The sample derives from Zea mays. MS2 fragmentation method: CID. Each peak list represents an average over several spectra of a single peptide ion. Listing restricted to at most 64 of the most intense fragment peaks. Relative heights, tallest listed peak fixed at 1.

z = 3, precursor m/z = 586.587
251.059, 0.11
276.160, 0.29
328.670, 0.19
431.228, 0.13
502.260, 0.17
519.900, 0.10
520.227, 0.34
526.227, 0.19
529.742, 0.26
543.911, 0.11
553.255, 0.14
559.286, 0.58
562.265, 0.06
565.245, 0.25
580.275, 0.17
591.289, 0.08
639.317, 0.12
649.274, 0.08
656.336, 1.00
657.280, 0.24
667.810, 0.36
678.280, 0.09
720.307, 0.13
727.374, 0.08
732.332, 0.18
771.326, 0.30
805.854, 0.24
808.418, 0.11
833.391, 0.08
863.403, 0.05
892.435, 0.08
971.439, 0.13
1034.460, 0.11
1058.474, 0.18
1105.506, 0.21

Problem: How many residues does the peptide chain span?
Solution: 14 residues in total.

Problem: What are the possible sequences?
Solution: M[Oxidation]M[Oxidation]EYLSSLNHEDTR
P(correct): 99%

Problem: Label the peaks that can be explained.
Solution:
667.810 y(11)(2+)
520.227 y(4)
771.326 y(6)
276.160 y(2)
529.742 y(9)(2+)
565.245 prec-64(3+)
805.854 y(13)(2+)
657.280 y(5)
732.332 y(12)(2+)
1058.474 y(9)
971.439 y(8)

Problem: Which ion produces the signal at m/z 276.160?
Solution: m/z 276.160 is labelled y(2), which refers to the last 2 residues (TR), charge 1+.

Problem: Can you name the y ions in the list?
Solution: y2, y4, y5, y6, y8, y9, y11, y12 and y13.